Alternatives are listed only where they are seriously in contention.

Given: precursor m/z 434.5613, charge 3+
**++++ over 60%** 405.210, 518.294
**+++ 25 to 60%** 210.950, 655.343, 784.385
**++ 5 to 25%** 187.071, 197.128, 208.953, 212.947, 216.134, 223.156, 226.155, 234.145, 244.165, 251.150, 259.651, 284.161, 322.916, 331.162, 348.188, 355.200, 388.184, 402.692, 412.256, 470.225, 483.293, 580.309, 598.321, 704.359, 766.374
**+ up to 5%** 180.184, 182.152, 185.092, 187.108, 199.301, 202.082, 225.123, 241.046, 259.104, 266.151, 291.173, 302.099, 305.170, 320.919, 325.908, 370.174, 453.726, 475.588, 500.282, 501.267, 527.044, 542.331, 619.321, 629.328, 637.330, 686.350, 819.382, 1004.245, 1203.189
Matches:
1. KPSVADGELGNSK | very strong, 99%
Modified residues: none | Molecular formula: C54H92N16O21 | Explained intensity: 77% | Bonds covered: 9 of 12 | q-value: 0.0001 | From protein: Maintenance of telomere capping protein 1 (MTC1, P47018) | Location: 271-283 | Observed mass: 1300.662 Da | Order taken from the database: K1-P2, S3-V4, S12-K13
Marked peaks: int. PS at 185.092, int. AD at 187.071, int. SV at 187.108, int. NS at 202.082, y2-H2O at 216.134, b2 at 226.155, y2 at 234.145, int. GNS at 259.104, y5²⁺ at 259.651, int. PSV-H2O at 266.151, int. PSV at 284.161, int. DGE at 302.099, y3-NH3 at 331.162, y3 at 348.188, int. PSVA at 355.200, y4-NH3 at 388.184, y4 at 405.210, b4 at 412.256, int. PSVAD at 470.225, b5 at 483.293, y5-H2O at 500.282, y5-NH3 at 501.267, y5 at 518.294, b6-H2O at 580.309, b6 at 598.321, y6-H2O at 629.328, b7-H2O at 637.330, b7 at 655.343, y7-H2O at 686.350, y7 at 704.359, b8-H2O at 766.374, b8 at 784.385, y8 at 819.382

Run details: Sampled organism(s): Saccharomyces cerevisiae. The study asks whether structural motifs in yeast nucleoporins drive co-translational assembly of nuclear pore subcomplexes. Quantitative mass spectrometry of StrepII-tagged Nsp1 pull-downs compared complex composition between Nup57 wild-type and Nup57 mutant strains (alpha-beta domain deletion and CCS1 chimeras with Nup82). Recorded for this sample: material: affinity pull-down eluate. The proteins had been digested by trypsin. The instrument in this experiment was Orbitrap Fusion Lumos. The software merged each recognised isotope cluster into one peak at charge 1.